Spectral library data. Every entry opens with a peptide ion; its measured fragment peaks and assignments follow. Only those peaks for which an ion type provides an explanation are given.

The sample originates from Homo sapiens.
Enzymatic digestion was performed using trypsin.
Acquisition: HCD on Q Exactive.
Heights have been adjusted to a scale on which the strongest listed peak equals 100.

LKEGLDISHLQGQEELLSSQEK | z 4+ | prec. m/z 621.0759
x=101.071, h=23.7, assignment=immonium Q; x=102.055, h=44.1, assignment=immonium E;
x=110.071, h=26.1, assignment=immonium H; x=129.102, h=100.0, assignment=y1-H2O+;
x=130.086, h=11.1, assignment=y1-NH3+; x=147.112, h=24.7, assignment=y1+;
x=242.185, h=14.7, assignment=b2+; x=258.144, h=14.2, assignment=y2-H2O+;
x=276.154, h=10.5, assignment=y2+; x=343.234, h=12.4, assignment=a3+;
x=371.230, h=7.6, assignment=b3+; x=387.187, h=8.5, assignment=y3-NH3+;
x=491.244, h=23.8, assignment=y4+; x=578.276, h=71.4, assignment=y5+;
x=617.846, h=9.1, assignment=b11++; x=646.353, h=7.6, assignment=b12++;
x=691.359, h=48.0, assignment=y6+; x=710.381, h=17.1, assignment=b13++;
x=774.897, h=16.7, assignment=b14++; x=804.446, h=15.4, assignment=y7+;
x=830.911, h=6.5, assignment=b15-NH3++; x=839.421, h=21.8, assignment=b15++;
x=993.522, h=7.3, assignment=b9+
Assignment confidence: 99%

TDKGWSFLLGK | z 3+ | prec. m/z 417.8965
x=101.107, h=3.0, assignment=immonium K; x=120.081, h=100.0, assignment=immonium F;
x=129.102, h=51.5, assignment=y1-H2O+; x=130.086, h=15.7, assignment=y1-NH3+;
x=143.117, h=4.5, assignment=internal LG-CO; x=147.112, h=25.4, assignment=y1+;
x=159.091, h=6.5, assignment=immonium W; x=171.112, h=4.8, assignment=internal LG;
x=186.123, h=15.5, assignment=y2-H2O+; x=187.107, h=5.2, assignment=y2-NH3+;
x=189.087, h=3.5, assignment=a2+; x=199.180, h=11.1, assignment=internal LL-CO;
x=204.134, h=74.0, assignment=y2+; x=207.112, h=11.6, assignment=internal SF-CO;
x=215.654, h=3.6, assignment=y4++; x=217.081, h=4.2, assignment=b2+;
x=227.175, h=4.6, assignment=internal LL; x=233.164, h=8.0, assignment=internal FL-CO;
x=235.108, h=5.4, assignment=internal SF; x=244.107, h=3.2, assignment=internal GW;
x=244.128, h=2.9, assignment=internal DK; x=261.159, h=8.1, assignment=internal FL;
x=317.217, h=51.7, assignment=y3+; x=331.138, h=3.0, assignment=internal GWS;
x=348.191, h=2.8, assignment=internal SFL; x=384.190, h=3.1, assignment=b4-H2O+;
x=430.301, h=36.7, assignment=y4+; x=459.235, h=7.7, assignment=internal KGWS;
x=487.225, h=3.1, assignment=internal DKGW; x=518.297, h=2.8, assignment=y9++;
x=577.369, h=12.6, assignment=y5+; x=647.312, h=2.7, assignment=a6+;
x=657.300, h=6.8, assignment=b6-H2O+; x=664.402, h=7.2, assignment=y6+;
x=675.308, h=10.7, assignment=b6+; x=822.369, h=6.0, assignment=b7+;
x=907.499, h=6.0, assignment=y8+
Assignment confidence: 99%